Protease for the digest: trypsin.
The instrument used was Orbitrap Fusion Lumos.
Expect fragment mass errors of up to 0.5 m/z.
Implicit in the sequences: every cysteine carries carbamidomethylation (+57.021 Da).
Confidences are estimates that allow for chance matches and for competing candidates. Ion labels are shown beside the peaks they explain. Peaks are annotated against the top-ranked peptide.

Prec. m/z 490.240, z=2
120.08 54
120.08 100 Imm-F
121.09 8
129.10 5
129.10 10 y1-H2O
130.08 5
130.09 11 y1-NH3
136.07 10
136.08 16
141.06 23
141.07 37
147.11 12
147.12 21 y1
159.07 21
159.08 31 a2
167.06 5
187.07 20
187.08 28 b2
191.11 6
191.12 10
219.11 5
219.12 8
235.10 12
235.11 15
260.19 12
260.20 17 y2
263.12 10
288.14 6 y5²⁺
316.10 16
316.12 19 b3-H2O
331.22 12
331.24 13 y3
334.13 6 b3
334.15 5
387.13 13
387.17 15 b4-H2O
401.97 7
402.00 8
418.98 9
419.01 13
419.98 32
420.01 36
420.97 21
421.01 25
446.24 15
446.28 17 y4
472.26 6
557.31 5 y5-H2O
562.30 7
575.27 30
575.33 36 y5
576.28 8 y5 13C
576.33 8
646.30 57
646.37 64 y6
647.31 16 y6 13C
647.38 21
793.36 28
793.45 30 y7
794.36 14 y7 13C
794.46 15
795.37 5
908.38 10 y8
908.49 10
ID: ADFAEDALK
Match probability: 99%
Close rivals: none found
PTMs: none; Elemental formula: C43H66N10O16; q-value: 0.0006; Observed mass: 978.465 Da; Residues the ladder does not order: none